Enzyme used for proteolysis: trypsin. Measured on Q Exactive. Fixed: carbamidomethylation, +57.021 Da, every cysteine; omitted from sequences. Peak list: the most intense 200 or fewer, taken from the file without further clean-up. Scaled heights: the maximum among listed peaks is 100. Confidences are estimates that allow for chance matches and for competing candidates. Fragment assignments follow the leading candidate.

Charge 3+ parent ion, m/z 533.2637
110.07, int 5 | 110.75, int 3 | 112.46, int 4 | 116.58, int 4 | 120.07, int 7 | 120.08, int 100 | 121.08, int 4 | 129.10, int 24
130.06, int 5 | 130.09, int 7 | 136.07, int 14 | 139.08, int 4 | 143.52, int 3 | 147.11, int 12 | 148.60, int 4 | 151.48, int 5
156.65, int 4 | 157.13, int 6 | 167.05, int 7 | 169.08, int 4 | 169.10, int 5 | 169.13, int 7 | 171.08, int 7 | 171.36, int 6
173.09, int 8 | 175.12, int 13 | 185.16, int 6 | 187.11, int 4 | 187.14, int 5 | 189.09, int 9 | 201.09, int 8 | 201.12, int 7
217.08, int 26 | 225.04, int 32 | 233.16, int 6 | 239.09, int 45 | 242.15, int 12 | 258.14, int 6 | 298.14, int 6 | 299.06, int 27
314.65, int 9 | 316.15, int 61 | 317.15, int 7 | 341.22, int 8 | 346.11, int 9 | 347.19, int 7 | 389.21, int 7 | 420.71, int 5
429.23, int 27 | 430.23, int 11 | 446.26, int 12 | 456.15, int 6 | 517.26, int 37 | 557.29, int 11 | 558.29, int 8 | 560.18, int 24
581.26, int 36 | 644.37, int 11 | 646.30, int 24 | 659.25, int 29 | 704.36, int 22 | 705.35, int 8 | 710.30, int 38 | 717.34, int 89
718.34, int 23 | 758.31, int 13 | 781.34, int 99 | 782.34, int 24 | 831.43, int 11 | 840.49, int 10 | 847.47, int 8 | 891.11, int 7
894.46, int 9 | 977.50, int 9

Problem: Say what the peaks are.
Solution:
147.11 → y1
347.19 → y3
581.26 → y5
710.30 → y6
781.34 → y7
217.08 → b2
316.15 → b3
429.23 → b4
557.29 → b5
704.36 → b6
129.10 → y1-H2O
130.09 → y1-NH3
258.14 → y2-H2O
430.23 → y4-CH4SO
517.26 → y5-CH4SO
646.30 → y6-CH4SO
717.34 → y7-CH4SO
298.14 → b3-H2O
189.09 → a2
173.09 → int. AE-CO
201.09 → int. AE
242.15 → int. LQ
341.22 → int. VLQ
120.08 → imm. F
121.08 → imm. F isotope
317.15 → b3 isotope
558.29 → b5 isotope
718.34 → y7-CH4SO isotope
782.34 → y7 isotope

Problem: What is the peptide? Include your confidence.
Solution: TDVLQFLAESM[Oxidation]AEK
Chance of being right: 99%

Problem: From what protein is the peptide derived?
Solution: LRPPRC (MEDL_48051, A0A8S3TNW7), residues 739 to 752; number of other genes with the same peptide: 1.

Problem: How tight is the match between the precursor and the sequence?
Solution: The m/z should be 533.2641 in theory, so the error is -0.8 ppm.

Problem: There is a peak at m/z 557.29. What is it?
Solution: The signal at m/z 557.29 is annotated b5: the first 5 residues (TDVLQ), charge 1+.